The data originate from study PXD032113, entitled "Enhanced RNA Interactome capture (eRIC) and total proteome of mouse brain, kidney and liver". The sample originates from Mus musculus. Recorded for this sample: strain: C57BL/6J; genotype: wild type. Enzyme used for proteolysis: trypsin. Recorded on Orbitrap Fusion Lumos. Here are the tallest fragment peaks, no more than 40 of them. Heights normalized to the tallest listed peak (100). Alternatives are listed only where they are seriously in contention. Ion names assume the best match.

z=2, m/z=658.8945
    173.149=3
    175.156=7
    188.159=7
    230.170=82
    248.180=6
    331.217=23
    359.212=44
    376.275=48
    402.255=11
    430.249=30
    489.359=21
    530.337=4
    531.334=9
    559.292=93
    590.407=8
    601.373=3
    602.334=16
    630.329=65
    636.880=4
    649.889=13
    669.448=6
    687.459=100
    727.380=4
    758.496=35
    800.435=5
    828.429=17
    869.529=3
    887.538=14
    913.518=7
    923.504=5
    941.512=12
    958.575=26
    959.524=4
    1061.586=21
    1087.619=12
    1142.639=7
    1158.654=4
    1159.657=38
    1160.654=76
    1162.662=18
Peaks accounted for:
376.275,y1 +K(+229.16)
489.359,y2 +L
590.407,y3 +T
687.459,y4 +P
758.496,y5 +A
887.538,y6 +E
958.575,y7 +A
359.212,b1 +(+229.16)-E
430.249,b2 +A
559.292,b3 +E
630.329,b4 +A
727.380,b5 +P
828.429,b6 +T
941.512,b7 +L
669.448,y4-H2O
869.529,y6-H2O
923.504,b7-H2O
331.217,a1
402.255,a2
602.334,a4
800.435,a6
913.518,a7
649.889,parent-H2O²⁺
230.170,intact tag
Candidate: (+229.16)-EAEAPTLK(+229.16)
Match confidence: confident
PTMs: a TMT 6/10/11-plex tag on the N-terminus and a TMT 6/10/11-plex tag on K8 | Molecular formula: C53[13C]8H103N11[15N]2O18 | Calculated monoisotopic mass: 1315.7753 Da | Share of listed intensity explained: 75% | Backbone bonds with an ion: 7 of 7 | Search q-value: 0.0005 | Protein match: Apoptotic chromatin condensation inducer in the nucleus (Acin1, Q9JIX8)